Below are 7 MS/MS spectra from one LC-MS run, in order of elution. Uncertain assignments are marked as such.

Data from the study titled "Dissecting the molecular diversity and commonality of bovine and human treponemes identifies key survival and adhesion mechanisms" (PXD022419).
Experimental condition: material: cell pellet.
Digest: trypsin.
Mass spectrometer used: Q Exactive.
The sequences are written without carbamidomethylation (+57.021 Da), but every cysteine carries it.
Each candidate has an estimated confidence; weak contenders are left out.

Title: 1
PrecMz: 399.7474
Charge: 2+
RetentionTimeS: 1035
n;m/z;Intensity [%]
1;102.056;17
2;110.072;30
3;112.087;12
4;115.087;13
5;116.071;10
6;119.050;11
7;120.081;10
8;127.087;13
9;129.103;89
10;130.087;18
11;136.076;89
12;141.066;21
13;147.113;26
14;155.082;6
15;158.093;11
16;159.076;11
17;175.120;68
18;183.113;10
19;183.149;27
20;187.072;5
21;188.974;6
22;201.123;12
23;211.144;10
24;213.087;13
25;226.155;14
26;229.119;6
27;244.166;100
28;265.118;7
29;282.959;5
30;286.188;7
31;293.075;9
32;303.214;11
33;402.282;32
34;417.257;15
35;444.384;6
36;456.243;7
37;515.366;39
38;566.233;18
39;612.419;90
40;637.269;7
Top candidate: ADPLVKR 0.90
Error: +5.4 ppm; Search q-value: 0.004
Fragment ions: 112.087 -> imm. R-NH3; 158.093 -> y1-NH3; 159.076 -> a2; 175.120 -> y1; 187.072 -> b2; 286.188 -> y2-NH3; 303.214 -> y2; 402.282 -> y3; 515.366 -> y4; 612.419 -> y5

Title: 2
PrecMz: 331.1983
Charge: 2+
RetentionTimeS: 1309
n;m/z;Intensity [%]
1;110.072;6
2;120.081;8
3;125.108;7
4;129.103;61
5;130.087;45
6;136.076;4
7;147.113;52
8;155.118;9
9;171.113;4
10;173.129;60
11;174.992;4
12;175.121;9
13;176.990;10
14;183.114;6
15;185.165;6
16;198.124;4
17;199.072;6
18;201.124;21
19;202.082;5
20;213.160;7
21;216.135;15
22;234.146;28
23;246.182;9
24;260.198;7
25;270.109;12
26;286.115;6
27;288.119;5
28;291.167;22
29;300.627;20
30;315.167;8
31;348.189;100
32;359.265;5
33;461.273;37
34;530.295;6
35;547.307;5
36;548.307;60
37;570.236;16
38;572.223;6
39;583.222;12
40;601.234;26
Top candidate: LSIGGSK 0.99
Error: +2.1 ppm; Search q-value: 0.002
Fragment ions: 129.103 -> y1-H2O; 130.087 -> y1-NH3; 147.113 -> y1; 171.113 -> internal IG; 173.129 -> a2; 183.114 -> b2-H2O; 201.124 -> b2; 202.082 -> internal GGS; 216.135 -> y2-H2O; 234.146 -> y2; 291.167 -> y3; 315.167 -> internal SIGG; 348.189 -> y4; 461.273 -> y5; 530.295 -> y6-H2O; 548.307 -> y6

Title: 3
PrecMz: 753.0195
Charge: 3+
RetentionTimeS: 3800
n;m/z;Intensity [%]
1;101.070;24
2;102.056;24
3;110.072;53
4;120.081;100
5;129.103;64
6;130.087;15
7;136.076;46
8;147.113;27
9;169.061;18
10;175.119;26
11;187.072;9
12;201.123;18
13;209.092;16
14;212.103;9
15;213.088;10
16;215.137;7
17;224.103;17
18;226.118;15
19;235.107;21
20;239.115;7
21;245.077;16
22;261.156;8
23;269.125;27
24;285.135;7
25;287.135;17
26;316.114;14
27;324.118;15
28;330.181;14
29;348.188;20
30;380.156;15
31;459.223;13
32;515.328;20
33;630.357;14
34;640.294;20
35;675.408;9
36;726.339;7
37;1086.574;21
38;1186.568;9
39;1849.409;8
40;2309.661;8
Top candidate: EGTQEELFHTFNALYESNK 0.90
Error: +1.4 ppm; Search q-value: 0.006
Fragment ions: 101.070 -> imm. Q; 102.056 -> a1; 110.072 -> imm. H; 120.081 -> imm. F; 129.103 -> y1-H2O; 130.087 -> y1-NH3; 136.076 -> imm. Y; 147.113 -> y1; 169.061 -> b2-H2O; 187.072 -> b2; 239.115 -> y4 2+; 261.156 -> y2; 269.125 -> internal GTQ-H2O; 285.135 -> internal FH; 287.135 -> internal GTQ; 330.181 -> y3-H2O; 348.188 -> y3; 459.223 -> y4-H2O; 640.294 -> y5; 1186.568 -> y10

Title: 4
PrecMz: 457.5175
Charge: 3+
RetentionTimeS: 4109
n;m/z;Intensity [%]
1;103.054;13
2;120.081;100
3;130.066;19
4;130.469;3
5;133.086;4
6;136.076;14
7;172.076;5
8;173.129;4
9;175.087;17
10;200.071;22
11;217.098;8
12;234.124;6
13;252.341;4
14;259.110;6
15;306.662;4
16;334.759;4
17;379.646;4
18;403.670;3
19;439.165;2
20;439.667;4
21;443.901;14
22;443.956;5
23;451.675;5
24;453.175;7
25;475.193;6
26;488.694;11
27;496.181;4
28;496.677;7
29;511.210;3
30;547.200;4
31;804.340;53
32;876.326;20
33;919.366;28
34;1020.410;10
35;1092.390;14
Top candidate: no peptide assigned

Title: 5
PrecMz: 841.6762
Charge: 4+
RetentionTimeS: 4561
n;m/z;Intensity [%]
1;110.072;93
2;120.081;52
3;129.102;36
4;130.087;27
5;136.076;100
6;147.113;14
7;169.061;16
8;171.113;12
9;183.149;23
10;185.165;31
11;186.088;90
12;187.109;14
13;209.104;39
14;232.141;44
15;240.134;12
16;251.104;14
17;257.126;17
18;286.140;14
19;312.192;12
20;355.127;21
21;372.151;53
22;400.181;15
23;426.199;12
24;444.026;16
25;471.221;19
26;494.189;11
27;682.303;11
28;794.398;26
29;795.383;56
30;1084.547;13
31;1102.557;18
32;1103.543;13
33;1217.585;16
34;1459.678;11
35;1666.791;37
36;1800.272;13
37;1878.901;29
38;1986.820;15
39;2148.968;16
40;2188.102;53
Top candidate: unknown

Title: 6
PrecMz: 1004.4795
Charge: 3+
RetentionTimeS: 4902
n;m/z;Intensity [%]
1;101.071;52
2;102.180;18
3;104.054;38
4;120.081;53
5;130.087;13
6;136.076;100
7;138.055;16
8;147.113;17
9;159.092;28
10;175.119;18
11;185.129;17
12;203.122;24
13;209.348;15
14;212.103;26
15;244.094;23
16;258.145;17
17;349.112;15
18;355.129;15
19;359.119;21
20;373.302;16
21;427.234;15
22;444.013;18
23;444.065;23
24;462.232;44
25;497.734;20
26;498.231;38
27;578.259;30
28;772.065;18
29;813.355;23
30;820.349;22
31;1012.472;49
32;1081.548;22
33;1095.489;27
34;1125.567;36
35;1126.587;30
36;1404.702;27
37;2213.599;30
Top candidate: LAQNPNDSTALLMVGDIYFQDQDWEK 0.90
Error: +4.9 ppm; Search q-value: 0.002
Fragment ions: 101.071 -> imm. Q; 104.054 -> imm. M; 120.081 -> imm. F; 130.087 -> y1-NH3; 136.076 -> imm. Y; 147.113 -> y1; 159.092 -> imm. W; 185.129 -> b2; 212.103 -> internal NP; 244.094 -> internal QD; 258.145 -> y2-H2O; 359.119 -> internal DQD; 427.234 -> b4; 462.232 -> y3; 813.355 -> y13-NH3 2+; 820.349 -> y6; 1012.472 -> b10; 1095.489 -> y8; 1125.567 -> b11

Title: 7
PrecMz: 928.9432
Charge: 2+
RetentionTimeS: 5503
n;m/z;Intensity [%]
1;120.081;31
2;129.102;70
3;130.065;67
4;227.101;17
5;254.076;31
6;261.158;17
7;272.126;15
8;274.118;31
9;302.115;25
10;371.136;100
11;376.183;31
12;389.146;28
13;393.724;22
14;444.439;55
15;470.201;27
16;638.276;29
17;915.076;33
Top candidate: DWSVLDGVLSFDFDNK 0.90
Error: +4.8 ppm; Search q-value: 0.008
Fragment ions: 120.081 -> imm. F; 129.102 -> y1-H2O; 261.158 -> y2; 272.126 -> internal DGV; 274.118 -> a2; 302.115 -> b2; 371.136 -> b3-H2O; 376.183 -> y3; 389.146 -> b3; 470.201 -> b4-H2O; 638.276 -> y5